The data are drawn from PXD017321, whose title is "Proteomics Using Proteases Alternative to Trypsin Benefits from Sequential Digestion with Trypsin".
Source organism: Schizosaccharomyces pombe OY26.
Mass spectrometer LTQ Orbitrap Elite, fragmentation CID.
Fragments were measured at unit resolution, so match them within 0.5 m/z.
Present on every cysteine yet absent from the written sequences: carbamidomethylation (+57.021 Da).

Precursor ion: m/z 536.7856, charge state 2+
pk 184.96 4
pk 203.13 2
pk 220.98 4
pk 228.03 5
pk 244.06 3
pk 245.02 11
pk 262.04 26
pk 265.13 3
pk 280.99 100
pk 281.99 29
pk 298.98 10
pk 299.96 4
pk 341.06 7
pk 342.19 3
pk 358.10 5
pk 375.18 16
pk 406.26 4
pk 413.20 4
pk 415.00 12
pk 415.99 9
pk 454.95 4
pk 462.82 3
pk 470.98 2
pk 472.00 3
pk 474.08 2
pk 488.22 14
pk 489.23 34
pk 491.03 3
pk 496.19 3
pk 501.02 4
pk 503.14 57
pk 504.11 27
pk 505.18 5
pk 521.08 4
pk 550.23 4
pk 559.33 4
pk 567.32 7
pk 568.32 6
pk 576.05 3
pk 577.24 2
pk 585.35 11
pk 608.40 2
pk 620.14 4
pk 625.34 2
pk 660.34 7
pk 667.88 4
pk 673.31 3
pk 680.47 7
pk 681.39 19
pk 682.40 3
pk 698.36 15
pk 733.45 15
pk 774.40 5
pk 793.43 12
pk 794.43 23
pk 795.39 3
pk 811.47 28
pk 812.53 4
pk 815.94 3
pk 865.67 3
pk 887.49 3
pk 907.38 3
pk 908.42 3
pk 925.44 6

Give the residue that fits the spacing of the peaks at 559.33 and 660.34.
Observed difference: 101.01. Matching residue: threonine (T). Residue mass: 101.05.

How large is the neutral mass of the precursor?
It is 1071.557 Da, since (m/z − 1.00728) × 2 gives that value.

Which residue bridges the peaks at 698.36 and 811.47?
Between the peaks lies a gap of 113.11, matching leucine or isoleucine (L/I), for which the residue mass is 113.08.

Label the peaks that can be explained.
- y2+ +NE, 262.04
- y3+ +I, 375.18
- y4+ +L, 488.22
- y5+ +A, 559.33
- y6+ +T, 660.34
- y7+ +N, 774.40
- y8+ +L, 887.49
- b4+, 413.20
- b6+ +TA, 585.35
- b7+ +L, 698.36
- b8+ +I, 811.47
- b9+ +N, 925.44
- y2-H2O+, 244.06
- y2-NH3+, 245.02
- y3-NH3+, 358.10
- b3-H2O+, 280.99
- b5-H2O+, 496.19
- b6-H2O+, 567.32
- b7-NH3+, 681.39
- b8-H2O+, 793.43
- b8-NH3+, 794.43
- b9-NH3+, 908.42
- b7-NH3+ M+1, 682.40
- b8-NH3+ M+1, 795.39
- b8+ M+1, 812.53

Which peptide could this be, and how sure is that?
1) NALNTALINE, probability 99%

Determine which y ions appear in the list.
y2, y3, y4, y5, y6, y7 and y8.

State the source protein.
Poly(A) polymerase pla1 (pla1, Q10295), residues 22 to 31.

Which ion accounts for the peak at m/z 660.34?
Ion: y6+. m/z: 660.34. Corresponds to the last 6 residues (TALINE), charge 1+.